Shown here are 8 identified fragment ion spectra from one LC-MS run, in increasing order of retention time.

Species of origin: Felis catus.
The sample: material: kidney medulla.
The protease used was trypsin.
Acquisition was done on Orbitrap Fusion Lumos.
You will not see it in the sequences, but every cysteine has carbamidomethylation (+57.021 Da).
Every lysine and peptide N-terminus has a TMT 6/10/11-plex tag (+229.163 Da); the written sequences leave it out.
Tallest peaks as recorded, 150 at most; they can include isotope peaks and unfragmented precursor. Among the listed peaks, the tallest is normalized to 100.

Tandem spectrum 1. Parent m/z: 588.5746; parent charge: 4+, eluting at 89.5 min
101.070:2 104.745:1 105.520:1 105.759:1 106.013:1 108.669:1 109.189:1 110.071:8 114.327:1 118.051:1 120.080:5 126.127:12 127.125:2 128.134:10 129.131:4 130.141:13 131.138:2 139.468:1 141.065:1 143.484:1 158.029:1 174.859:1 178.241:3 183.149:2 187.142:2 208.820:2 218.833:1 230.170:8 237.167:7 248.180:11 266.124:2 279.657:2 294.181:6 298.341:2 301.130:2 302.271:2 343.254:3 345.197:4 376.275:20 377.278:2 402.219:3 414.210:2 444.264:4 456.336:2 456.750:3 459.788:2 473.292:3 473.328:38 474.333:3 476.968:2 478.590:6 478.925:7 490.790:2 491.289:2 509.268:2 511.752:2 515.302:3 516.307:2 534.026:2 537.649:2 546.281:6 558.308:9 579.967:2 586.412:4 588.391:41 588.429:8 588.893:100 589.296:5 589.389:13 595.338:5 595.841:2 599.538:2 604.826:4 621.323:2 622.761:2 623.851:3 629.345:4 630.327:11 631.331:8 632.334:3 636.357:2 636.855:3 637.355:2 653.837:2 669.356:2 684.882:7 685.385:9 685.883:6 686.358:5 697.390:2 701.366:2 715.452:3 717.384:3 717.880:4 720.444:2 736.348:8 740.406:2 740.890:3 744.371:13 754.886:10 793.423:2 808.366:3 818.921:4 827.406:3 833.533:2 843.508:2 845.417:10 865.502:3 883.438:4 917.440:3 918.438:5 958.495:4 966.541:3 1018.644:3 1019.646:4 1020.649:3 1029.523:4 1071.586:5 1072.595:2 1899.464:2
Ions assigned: 376.275 y1 +K | 473.328 y2 +P | 237.167 y2^2 | 586.412 y3 +L | 715.452 y4 +E | 843.508 y5 +Q | 490.790 y6^2 +H | 697.390 y9^2 +LHY | 345.197 b1 +D | 444.264 b2 +V | 558.308 b3 +N | 629.345 b4 +A | 744.371 b5 +D | 845.417 b6 +T | 958.495 b7 +I | 1071.586 b8 +L | 604.826 b9^2 +H | 686.358 b10^2 +Y | 754.886 b11^2 +H | 818.921 b12^2 +Q | 546.281 b12^3 | 883.438 b13^2 +E | 827.406 b6-18 | 266.124 int(HQ) | 301.130 int(HY) | 414.210 int(LHY) | 101.070 Imm-Q | 110.071 Imm-H | 230.170 tag ion | 126.127 tag reporter | 127.125 tag reporter | 128.134 tag reporter | 129.131 tag reporter | 130.141 tag reporter | 131.138 tag reporter | 377.278 y1 iso1 | 474.333 y2 iso1 | 491.289 y6^2 iso1 | 1072.595 b8 iso1
Hits:
  DVNADTILHYHQELPK (99%)
Monoisotopic mass: 2350.2687 Da
From protein: Myosin VIIB (MYO7B, A0ABI7YG53)
Position in protein: 1904-1919
Order not shown by the fragments: none

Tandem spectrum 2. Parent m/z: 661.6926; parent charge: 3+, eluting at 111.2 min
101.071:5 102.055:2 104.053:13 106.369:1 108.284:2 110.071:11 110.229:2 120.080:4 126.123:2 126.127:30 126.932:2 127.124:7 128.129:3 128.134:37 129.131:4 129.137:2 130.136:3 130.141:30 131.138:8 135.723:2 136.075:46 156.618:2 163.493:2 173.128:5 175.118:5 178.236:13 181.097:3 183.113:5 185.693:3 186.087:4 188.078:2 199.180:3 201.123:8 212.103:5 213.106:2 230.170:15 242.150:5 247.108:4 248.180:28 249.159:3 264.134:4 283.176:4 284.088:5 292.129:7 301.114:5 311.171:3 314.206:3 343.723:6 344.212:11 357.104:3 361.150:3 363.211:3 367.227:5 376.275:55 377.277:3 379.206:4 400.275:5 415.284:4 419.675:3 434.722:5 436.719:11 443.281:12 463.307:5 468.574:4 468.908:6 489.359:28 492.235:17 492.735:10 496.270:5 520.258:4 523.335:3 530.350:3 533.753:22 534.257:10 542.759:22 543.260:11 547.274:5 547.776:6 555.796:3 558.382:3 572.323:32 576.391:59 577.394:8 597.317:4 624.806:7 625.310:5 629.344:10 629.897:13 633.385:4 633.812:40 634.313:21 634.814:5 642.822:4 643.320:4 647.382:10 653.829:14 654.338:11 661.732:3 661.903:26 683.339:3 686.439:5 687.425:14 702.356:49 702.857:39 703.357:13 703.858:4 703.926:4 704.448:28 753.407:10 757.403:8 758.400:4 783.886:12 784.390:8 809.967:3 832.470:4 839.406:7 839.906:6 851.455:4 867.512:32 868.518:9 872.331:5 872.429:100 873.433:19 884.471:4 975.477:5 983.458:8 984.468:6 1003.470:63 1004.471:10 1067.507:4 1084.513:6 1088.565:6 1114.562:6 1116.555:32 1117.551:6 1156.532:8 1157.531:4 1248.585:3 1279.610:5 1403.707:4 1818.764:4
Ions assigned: 376.275 y1 +K | 489.359 y2 +L | 576.391 y3 +S | 704.448 y4 +Q | 867.512 y5 +Y | 344.212 b1 +N | 443.281 b2 +V | 572.323 b3 +E | 629.344 b4 +G | 757.403 b5 +Q | 872.429 b6 +D | 1003.470 b7 +M | 1116.555 b8 +L | 1279.610 b9 +Y | 558.382 y3-18 | 686.439 y4-18 | 687.425 y4-17 | 343.723 y4-18^2 | 415.284 a2 | 975.477 a7 | 1088.565 a8 | 173.128 int(SL-28) | 183.113 int(SL-18) | 186.087 int(GQ) | 201.123 int(SL) | 264.134 int(YQ-28) | 292.129 int(YQ) | 301.114 int(GQD) | 101.071 Imm-Q | 102.055 Imm-E | 104.053 Imm-M | 136.075 Imm-Y | 230.170 tag ion | 126.123 tag reporter | 126.127 tag reporter | 127.124 tag reporter | 128.129 tag reporter | 128.134 tag reporter | 129.131 tag reporter | 129.137 tag reporter | 130.136 tag reporter | 130.141 tag reporter | 131.138 tag reporter | 377.277 y1 iso1 | 577.394 y3 iso1 | 758.400 b5 iso1 | 868.518 y5 iso1 | 873.433 b6 iso1 | 1004.471 b7 iso1 | 1117.551 b8 iso1
Hits:
  NVEGQDMLYQSLK (99%)
Monoisotopic mass: 1982.0549 Da
Order not shown by the fragments: none

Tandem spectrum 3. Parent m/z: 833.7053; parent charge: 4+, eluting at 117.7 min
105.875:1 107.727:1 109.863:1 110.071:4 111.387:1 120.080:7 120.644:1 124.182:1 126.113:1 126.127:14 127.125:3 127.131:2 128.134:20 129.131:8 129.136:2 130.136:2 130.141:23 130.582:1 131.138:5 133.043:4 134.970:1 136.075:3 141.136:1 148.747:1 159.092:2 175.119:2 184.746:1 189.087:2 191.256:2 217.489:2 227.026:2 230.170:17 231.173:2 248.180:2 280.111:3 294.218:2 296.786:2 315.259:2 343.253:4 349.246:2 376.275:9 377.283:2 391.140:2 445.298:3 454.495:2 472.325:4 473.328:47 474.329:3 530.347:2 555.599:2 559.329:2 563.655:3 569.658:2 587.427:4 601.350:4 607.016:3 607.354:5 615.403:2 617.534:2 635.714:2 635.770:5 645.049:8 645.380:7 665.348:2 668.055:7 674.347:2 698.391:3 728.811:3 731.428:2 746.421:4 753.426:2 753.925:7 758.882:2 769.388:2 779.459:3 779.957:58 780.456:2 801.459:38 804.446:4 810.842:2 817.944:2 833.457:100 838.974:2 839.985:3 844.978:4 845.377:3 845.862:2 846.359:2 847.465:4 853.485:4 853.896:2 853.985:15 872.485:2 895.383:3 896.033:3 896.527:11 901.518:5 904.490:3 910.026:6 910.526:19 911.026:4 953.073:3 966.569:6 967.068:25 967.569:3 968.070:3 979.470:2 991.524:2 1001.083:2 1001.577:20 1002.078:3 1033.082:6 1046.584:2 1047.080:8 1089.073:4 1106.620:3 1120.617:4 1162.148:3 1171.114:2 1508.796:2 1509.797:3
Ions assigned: 376.275 y1 +K | 473.328 y2 +P | 746.421 y5 +TGD | 847.465 y6 +T | 904.490 y7 +G | 991.524 y8 +S | 587.427 b1 +K | 294.218 b1^2 | 753.925 b9^2 | 853.985 b11^2 +LS | 569.658 b11^3 | 910.526 b12^2 +I | 607.354 b12^3 | 967.068 b13^2 +I | 645.049 b13^3 | 1047.080 b14^2 +C | 698.391 b14^3 | 1120.617 b15^2 +F | 801.459 b10-18^2 | 844.978 b11-18^2 | 901.518 b12-18^2 | 189.087 int(TS) | 120.080 Imm-F | 133.043 Imm-C(cam) | 230.170 tag ion | 126.127 tag reporter | 127.125 tag reporter | 127.131 tag reporter | 128.134 tag reporter | 129.131 tag reporter | 129.136 tag reporter | 130.136 tag reporter | 130.141 tag reporter | 131.138 tag reporter | 231.173 tag ion iso1 | 474.329 y2 iso1 | 645.380 b13^3 iso1 | 911.026 b12^2 iso1 | 967.569 b13^2 iso1 | 968.070 b13^2 iso2
Hits:
  KPMPPRPEDLSIICFTSGTTGDPK (99%)
Monoisotopic mass: 3330.7925 Da
From protein: Long-chain-fatty-acid--CoA ligase (ACSL5, A0ABI7W132)
Position in protein: 299-322
Order not shown by the fragments: P2-D9, L10-S11, T20-D22

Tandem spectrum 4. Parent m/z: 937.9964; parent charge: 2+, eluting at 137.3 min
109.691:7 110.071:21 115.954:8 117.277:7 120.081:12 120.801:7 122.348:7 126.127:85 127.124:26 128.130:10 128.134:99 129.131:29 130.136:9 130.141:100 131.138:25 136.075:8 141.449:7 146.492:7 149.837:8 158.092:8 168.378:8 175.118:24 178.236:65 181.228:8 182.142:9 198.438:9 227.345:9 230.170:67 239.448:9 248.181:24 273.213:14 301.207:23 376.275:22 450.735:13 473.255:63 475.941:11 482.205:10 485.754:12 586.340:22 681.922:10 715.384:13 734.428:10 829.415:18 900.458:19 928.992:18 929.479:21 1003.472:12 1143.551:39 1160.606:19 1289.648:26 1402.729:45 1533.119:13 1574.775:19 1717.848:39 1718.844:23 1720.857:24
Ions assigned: 175.118 y1 +R | 1160.606 y10 | 1289.648 y11 +E | 1402.729 y12 +I | 1574.775 y14 +GD | 301.207 b1 +A | 473.255 b3 +GD | 586.340 b4 +I | 715.384 b5 +E | 829.415 b6 +N | 900.458 b7 +A | 1143.551 b9 +EN | 158.092 y1-17 | 273.213 a1 | 928.992 precursor-18^2 | 929.479 precursor-17^2 | 230.170 tag ion | 126.127 tag reporter | 127.124 tag reporter | 128.130 tag reporter | 128.134 tag reporter | 129.131 tag reporter | 130.136 tag reporter | 130.141 tag reporter | 131.138 tag reporter
Hits:
  AGDIENAENILTVMR (99%)
Monoisotopic mass: 1873.9771 Da
From protein: PROP1-like PPR domain-containing protein (LRPPRC, A0ABI7XU63)
Position in protein: 245-259
Order not shown by the fragments: G2-D3, E8-N9, I10-M14

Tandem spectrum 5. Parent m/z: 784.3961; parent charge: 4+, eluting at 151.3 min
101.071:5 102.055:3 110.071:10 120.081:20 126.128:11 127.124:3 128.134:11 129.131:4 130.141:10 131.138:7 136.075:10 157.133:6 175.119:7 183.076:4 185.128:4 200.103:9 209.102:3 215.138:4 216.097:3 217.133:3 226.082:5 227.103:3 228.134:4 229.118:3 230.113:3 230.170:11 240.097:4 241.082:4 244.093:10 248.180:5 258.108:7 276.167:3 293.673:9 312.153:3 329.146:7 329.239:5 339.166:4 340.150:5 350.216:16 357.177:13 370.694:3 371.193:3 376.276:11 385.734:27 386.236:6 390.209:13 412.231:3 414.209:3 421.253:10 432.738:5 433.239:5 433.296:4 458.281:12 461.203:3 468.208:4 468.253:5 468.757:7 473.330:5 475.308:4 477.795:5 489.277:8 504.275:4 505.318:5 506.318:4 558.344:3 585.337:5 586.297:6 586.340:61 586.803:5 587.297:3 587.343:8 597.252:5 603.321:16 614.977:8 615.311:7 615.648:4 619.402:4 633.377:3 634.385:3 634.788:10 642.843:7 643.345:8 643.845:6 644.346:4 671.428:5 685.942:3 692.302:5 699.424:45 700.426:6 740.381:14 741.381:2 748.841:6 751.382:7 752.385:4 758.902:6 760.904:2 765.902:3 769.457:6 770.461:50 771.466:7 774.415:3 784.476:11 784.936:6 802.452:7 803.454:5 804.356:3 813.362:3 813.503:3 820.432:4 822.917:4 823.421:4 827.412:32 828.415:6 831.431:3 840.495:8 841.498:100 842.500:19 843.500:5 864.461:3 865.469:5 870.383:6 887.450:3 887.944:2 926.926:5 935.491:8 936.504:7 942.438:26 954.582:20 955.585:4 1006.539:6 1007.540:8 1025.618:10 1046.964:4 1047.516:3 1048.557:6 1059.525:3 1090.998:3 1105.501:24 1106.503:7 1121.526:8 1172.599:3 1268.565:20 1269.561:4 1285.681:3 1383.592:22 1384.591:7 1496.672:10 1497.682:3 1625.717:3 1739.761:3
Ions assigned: 175.119 y1 +R | 276.167 y2 +T | 390.209 y3 +N | 489.277 y4 +V | 603.321 y5 +N | 740.381 y6 +H | 370.694 y6^2 | 827.412 y7 +S | 414.209 y7^2 | 942.438 y8 +D | 1105.501 y9 +Y | 1268.565 y10 +Y | 634.788 y10^2 | 1383.592 y11 +D | 692.302 y11^2 | 1496.672 y12 +L | 748.841 y12^2 | 1625.717 y13 +E | 813.362 y13^2 | 1739.761 y14 +N | 870.383 y14^2 | 926.926 y15^2 +L | 1090.998 y18^2 +AQE | 329.239 b1 +V | 458.281 b2 +E | 586.340 b3 +Q | 699.424 b4 +I | 770.461 b5 +A | 841.498 b6 +A | 954.582 b7 +I | 1025.618 b8 +A | 586.297 y5-17 | 804.356 y13-18^2 | 1046.964 y17-17^2 | 558.344 a3 | 671.428 a4 | 813.503 a6 | 157.133 int(IA-28) | 185.128 int(IA) | 200.103 int(AQ) | 216.097 int(NT) | 226.082 int(NE-18) | 228.134 int(LN) | 229.118 int(LD) | 230.113 int(EQ-28) | 240.097 int(EQ-18) | 244.093 int(NE) | 258.108 int(EQ) | 329.146 int(AQE) | 339.166 int(ELN-18) | 357.177 int(ELN) | 371.193 int(EQI) | 101.071 Imm-Q | 102.055 Imm-E | 110.071 Imm-H | 136.075 Imm-Y | 230.170 tag ion | 126.128 tag reporter | 127.124 tag reporter | 128.134 tag reporter | 129.131 tag reporter | 130.141 tag reporter | 131.138 tag reporter | 587.297 y5-17 iso1 | 587.343 b3 iso1 | 700.426 b4 iso1 | 741.381 y6 iso1 | 771.466 b5 iso1 | 828.415 y7 iso1 | 842.500 b6 iso1 | 843.500 b6 iso2 | 955.585 b7 iso1 | 1106.503 y9 iso1 | 1269.561 y10 iso1 | 1384.591 y11 iso1 | 1497.682 y12 iso1
Hits:
  VEQIAAIAQELNELDYYDSHNVNTR (99%)
Monoisotopic mass: 3133.5519 Da
From protein: Actinin alpha 4 (ACTN4, A0ABI8AA22)
Position in protein: 583-607
Order not shown by the fragments: Q9-E10

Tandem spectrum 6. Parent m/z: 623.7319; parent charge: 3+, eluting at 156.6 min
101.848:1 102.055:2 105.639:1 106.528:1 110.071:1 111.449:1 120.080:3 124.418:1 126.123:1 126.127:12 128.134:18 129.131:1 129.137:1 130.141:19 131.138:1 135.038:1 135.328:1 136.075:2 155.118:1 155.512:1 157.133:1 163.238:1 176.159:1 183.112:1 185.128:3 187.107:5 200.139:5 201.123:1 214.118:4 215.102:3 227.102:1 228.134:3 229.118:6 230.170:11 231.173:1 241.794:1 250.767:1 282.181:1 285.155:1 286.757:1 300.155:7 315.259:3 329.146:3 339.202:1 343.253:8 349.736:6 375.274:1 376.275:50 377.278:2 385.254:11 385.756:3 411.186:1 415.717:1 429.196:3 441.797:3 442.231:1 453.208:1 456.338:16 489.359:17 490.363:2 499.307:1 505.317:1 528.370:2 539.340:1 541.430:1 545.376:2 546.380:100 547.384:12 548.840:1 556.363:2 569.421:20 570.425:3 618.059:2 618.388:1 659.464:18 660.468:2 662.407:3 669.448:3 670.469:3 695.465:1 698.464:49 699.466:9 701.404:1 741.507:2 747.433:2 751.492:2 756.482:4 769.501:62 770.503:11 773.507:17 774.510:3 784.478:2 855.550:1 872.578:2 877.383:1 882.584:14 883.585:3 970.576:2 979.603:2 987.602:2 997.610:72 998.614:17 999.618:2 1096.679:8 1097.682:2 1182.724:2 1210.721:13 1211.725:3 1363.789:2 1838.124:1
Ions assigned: 376.275 y1 +K | 489.359 y2 +I | 546.380 y3 +G | 659.464 y4 +I | 773.507 y5 +N | 872.578 y6 +V | 987.602 y7 +D | 343.253 b1 +L | 456.338 b2 +L | 569.421 b3 +I | 698.464 b4 +E | 769.501 b5 +A | 882.584 b6 +L | 997.610 b7 +D | 1096.679 b8 +V | 1210.721 b9 +N | 528.370 y3-18 | 756.482 y5-17 | 855.550 y6-17 | 970.576 y7-17 | 751.492 b5-18 | 979.603 b7-18 | 1363.789 b11-17 | 315.259 a1 | 541.430 a3 | 670.469 a4 | 741.507 a5 | 1182.724 a9 | 618.059 precursor-17^3 | 157.133 int(AL-28) | 185.128 int(AL) | 187.107 int(DV-28) | 200.139 int(NI-28) | 201.123 int(LD-28) | 214.118 int(VN) | 215.102 int(DV) | 228.134 int(NI) | 229.118 int(LD) | 285.155 int(NIG) | 300.155 int(ALD) | 329.146 int(DVN) | 429.196 int(EALD) | 442.231 int(LDVN) | 102.055 Imm-E | 230.170 tag ion | 126.123 tag reporter | 126.127 tag reporter | 128.134 tag reporter | 129.131 tag reporter | 129.137 tag reporter | 130.141 tag reporter | 131.138 tag reporter | 231.173 tag ion iso1 | 377.278 y1 iso1 | 490.363 y2 iso1 | 547.384 y3 iso1 | 570.425 b3 iso1 | 618.388 precursor-17^3 iso1 | 660.468 y4 iso1 | 699.466 b4 iso1 | 770.503 b5 iso1 | 774.510 y5 iso1 | 883.585 b6 iso1 | 998.614 b7 iso1 | 999.618 b7 iso2 | 1097.682 b8 iso1 | 1211.725 b9 iso1
Hits:
  LLIEALDVNIGIK (99%)
Monoisotopic mass: 1868.1752 Da
From protein: gamma-butyrobetaine dioxygenase (BBOX1, A0ABI7XT10)
Position in protein: 53-65
Order not shown by the fragments: none

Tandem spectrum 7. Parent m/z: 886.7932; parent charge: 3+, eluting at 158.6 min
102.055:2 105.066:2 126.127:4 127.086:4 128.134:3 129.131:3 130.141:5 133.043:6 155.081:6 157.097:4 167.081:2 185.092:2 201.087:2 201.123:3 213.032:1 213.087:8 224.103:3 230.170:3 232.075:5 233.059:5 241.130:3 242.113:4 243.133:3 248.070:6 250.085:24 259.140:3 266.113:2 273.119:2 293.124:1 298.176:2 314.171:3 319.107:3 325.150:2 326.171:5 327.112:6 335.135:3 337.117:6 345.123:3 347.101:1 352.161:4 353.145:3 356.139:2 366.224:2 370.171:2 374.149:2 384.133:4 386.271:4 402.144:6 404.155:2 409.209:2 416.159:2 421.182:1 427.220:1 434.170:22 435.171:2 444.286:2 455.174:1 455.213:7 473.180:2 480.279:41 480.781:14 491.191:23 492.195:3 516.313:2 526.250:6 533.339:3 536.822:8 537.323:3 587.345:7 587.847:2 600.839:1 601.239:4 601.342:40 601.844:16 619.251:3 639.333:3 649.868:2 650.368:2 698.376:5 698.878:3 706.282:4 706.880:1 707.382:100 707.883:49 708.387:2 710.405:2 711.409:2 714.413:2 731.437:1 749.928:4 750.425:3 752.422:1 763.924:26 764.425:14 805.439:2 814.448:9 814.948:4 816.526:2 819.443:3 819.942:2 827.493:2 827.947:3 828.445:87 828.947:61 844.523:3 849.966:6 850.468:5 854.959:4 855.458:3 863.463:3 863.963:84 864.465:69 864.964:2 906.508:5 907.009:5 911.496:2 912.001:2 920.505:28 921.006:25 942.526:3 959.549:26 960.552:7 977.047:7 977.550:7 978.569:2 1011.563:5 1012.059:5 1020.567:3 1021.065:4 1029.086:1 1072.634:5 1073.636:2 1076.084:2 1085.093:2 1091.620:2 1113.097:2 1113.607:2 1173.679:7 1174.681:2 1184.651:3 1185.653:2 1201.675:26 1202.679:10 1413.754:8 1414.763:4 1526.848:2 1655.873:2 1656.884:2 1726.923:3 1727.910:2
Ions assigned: 250.085 y2 +CA | 337.117 y3 +S | 434.170 y4 +P | 491.191 y5 +G | 619.251 y6 +Q | 706.282 y7 +S | 386.271 b1 +R | 533.339 b2 +F | 731.437 b4 +PT | 366.224 b4^2 | 844.523 b5 +I | 959.549 b6 +D | 480.279 b6^2 | 1072.634 b7 +I | 536.822 b7^2 | 1201.675 b8 +E | 601.342 b8^2 | 649.868 b9^2 +P | 1413.754 b10 +D | 707.382 b10^2 | 1526.848 b11 +I | 763.924 b11^2 | 1655.873 b12 +E | 828.445 b12^2 | 1726.923 b13 +A | 863.963 b13^2 | 920.505 b14^2 +L | 977.047 b15^2 +L | 1020.567 b16^2 +S | 1113.097 b18^2 +QG | 232.075 y2-18 | 319.107 y3-18 | 416.159 y4-18 | 473.180 y5-18 | 601.239 y6-18 | 516.313 b2-17 | 714.413 b4-17 | 827.493 b5-17 | 942.526 b6-17 | 1184.651 b8-17 | 698.376 b10-18^2 | 819.443 b12-18^2 | 854.959 b13-18^2 | 911.496 b14-18^2 | 1011.563 b16-18^2 | 1076.084 b17-17^2 | 816.526 a5 | 1173.679 a8 | 127.086 int(GP-28) | 155.081 int(GP) | 157.097 int(PS-28) | 167.081 int(PS-18) | 185.092 int(PS) | 201.087 int(EA) | 201.123 int(LS) | 213.087 int(PD) | 224.103 int(GPS-18) | 242.113 int(GPS) | 243.133 int(IE) | 248.070 int(SC) | 273.119 int(SQG) | 314.171 int(IEA) | 326.171 int(PDI) | 327.112 int(PSC-18) | 345.123 int(PSC) | 370.171 int(SQGP) | 402.144 int(GPSC) | 427.220 int(PTID) | 455.213 int(DIEP) | 526.250 int(PDIEA) | 639.333 int(PDIEAL) | 102.055 Imm-E | 133.043 Imm-C(cam) | 230.170 tag ion | 126.127 tag reporter | 128.134 tag reporter | 129.131 tag reporter | 130.141 tag reporter | 435.171 y4 iso1 | 480.781 b6^2 iso1 | 492.195 y5 iso1 | 537.323 b7^2 iso1 | 601.844 b8^2 iso1 | 650.368 b9^2 iso1 | 698.878 b10-18^2 iso1 | 707.883 b10^2 iso1 | 708.387 b10^2 iso2 | 764.425 b11^2 iso1 | 819.942 b12-18^2 iso1 | 828.947 b12^2 iso1 | 855.458 b13-18^2 iso1 | 864.465 b13^2 iso1 | 864.964 b13^2 iso2 | 912.001 b14-18^2 iso1 | 921.006 b14^2 iso1 | 960.552 b6 iso1 | 977.550 b15^2 iso1 | 1012.059 b16-18^2 iso1 | 1021.065 b16^2 iso1 | 1073.636 b7 iso1 | 1113.607 b18^2 iso1 | 1174.681 a8 iso1 | 1185.653 b8-17 iso1 | 1202.679 b8 iso1 | 1414.763 b10 iso1 | 1656.884 b12 iso1
Hits:
  RFPTIDIEPDIEALLSQGPSCA (99%)
Monoisotopic mass: 2657.3574 Da
From protein: Glutathione peroxidase (GPX1, A0ABI7ZUJ8)
Position in protein: 184-205
Order not shown by the fragments: P3-T4, C21-A22

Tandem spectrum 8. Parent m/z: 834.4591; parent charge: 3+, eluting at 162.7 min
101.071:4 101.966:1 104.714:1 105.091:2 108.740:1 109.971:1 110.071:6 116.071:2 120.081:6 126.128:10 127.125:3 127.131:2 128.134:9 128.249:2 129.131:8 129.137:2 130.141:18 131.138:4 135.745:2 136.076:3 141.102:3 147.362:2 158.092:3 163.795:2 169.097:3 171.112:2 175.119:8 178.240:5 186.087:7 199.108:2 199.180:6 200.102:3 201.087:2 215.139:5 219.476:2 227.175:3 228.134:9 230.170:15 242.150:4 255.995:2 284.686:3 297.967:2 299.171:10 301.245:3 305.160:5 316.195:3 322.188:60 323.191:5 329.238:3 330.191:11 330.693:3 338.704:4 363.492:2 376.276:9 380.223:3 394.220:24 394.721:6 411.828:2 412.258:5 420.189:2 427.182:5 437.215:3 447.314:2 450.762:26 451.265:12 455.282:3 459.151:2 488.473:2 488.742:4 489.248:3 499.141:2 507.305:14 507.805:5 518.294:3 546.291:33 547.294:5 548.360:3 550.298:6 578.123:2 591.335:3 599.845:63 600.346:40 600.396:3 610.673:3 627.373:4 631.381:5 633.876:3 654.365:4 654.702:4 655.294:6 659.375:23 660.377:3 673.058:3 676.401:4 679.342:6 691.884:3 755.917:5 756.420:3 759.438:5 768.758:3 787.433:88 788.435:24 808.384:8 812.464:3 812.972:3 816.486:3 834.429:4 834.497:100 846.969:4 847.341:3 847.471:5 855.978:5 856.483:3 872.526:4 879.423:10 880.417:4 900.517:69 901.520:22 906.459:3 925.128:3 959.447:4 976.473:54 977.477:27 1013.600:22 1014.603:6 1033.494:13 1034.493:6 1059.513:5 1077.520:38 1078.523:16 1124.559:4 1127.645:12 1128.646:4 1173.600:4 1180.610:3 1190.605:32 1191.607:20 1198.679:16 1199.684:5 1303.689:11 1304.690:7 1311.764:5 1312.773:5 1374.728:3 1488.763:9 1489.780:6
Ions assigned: 175.119 y1 +R | 322.188 y2 +F | 437.215 y3 +D | 550.298 y4 +L | 679.342 y5 +E | 808.384 y6 +E | 879.423 y7 +A | 976.473 y8 +P | 488.742 y8^2 | 1077.520 y9 +T | 1190.605 y10 +I | 1303.689 y11 +L | 1374.728 y12 +A | 1488.763 y13 +N | 329.238 b1 +V | 546.291 b3 +GC | 659.375 b4 +L | 787.433 b5 +Q | 900.517 b6 +L | 1013.600 b7 +I | 1127.645 b8 +N | 1198.679 b9 +A | 1311.764 b10 +L | 158.092 y1-17 | 305.160 y2-17 | 420.189 y3-17 | 959.447 y8-17 | 1059.513 y9-18 | 301.245 a1 | 518.294 a3 | 631.381 a4 | 759.438 a5 | 872.526 a6 | 141.102 int(PA-28) | 169.097 int(PA) | 171.112 int(TP-28) | 186.087 int(NA) | 199.108 int(TP) | 199.180 int(LI-28) | 201.087 int(AE) | 215.139 int(IT) | 227.175 int(LI) | 228.134 int(IN) | 242.150 int(LQ) | 299.171 int(INA) | 412.258 int(LINA) | 427.182 int(PAEE) | 655.294 int(PAEELD) | 101.071 Imm-Q | 120.081 Imm-F | 230.170 tag ion | 126.128 tag reporter | 127.125 tag reporter | 127.131 tag reporter | 128.134 tag reporter | 129.131 tag reporter | 129.137 tag reporter | 130.141 tag reporter | 131.138 tag reporter | 323.191 y2 iso1 | 489.248 y8^2 iso1 | 547.294 b3 iso1 | 660.377 b4 iso1 | 788.435 b5 iso1 | 901.520 b6 iso1 | 977.477 y8 iso1 | 1014.603 b7 iso1 | 1078.523 y9 iso1 | 1128.646 b8 iso1 | 1191.607 y10 iso1 | 1199.684 b9 iso1 | 1304.690 y11 iso1 | 1312.773 b10 iso1
Hits:
  VGCLQLINALITPAEELDFR (99%)
Monoisotopic mass: 2500.3562 Da
From protein: Diaphanous related formin 1 (DIAPH1, A0ABI8AE15)
Position in protein: 312-331
Order not shown by the fragments: G2-C3